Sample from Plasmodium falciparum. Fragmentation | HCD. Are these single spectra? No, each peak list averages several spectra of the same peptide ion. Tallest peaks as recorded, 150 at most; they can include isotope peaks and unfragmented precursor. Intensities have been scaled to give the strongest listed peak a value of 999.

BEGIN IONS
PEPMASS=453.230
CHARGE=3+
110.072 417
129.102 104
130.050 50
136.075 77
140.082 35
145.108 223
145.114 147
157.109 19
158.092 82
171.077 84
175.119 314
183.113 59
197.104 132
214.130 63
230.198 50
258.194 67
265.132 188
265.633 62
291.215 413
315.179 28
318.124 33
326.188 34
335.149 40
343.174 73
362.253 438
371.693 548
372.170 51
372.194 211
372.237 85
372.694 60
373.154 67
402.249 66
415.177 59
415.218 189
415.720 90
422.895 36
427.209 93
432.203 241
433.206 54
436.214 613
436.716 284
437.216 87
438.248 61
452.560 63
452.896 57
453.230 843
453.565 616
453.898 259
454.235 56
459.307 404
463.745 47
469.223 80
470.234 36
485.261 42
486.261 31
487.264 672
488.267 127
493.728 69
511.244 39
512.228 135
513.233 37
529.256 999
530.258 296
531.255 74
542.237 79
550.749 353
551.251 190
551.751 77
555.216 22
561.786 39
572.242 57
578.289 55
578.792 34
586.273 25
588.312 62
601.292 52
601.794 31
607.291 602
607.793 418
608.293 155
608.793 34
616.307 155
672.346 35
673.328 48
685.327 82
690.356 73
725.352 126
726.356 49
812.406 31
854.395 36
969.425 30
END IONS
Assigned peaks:
ion	m/z
y1	175.12
y2	335.15
y3	432.20
y4	529.26
y4++	265.13
y6++	371.69
y7++	436.21
y8++	493.73
y9++	550.75
b1	258.19
b2	372.24
b3	487.26
b4	616.31
b5	673.33
b6++	415.22
b7++	463.75
y1-H2O	157.11
y1-NH3	158.09
y2-NH3	318.12
y3-NH3	415.18
y4-H2O	511.24
y4-NH3	512.23
y6-NH3	725.35
y7-NH3	854.40
y7-H2O++	427.21
y8-NH3	969.43
y9-NH3++	542.24
b3-NH3	470.23
b6-NH3	812.41
a1	230.20
a4	588.31
precursor+++	453.23
internal GR	214.13
internal EGR	343.17
whole tag	145.11
y4++ isotope	265.63
y6++ isotope	372.19
y6++ 2nd isotope	372.69
b6++ isotope	415.72
y3 isotope	433.21
y7++ isotope	436.72
y7++ 2nd isotope	437.22
precursor+++ isotope	453.57
precursor+++ 2nd isotope	453.90
precursor+++ 3rd isotope	454.24
b3 isotope	488.27
y4-NH3 isotope	513.23
y4 isotope	530.26
y4 2nd isotope	531.26
y9++ isotope	551.25
y9++ 2nd isotope	551.75
y6-NH3 isotope	726.36
Peptide: (+144.10)-INDEGRPPC(+57.02)R
How sure: almost certain
Could also be: -
Molecular formula: C52[13C]3H92N19[15N]O18S
Theoretical neutral mass: 1356.6690 Da
Explained intensity: 67%
Bond coverage: 9 of 9
Order taken from the database: none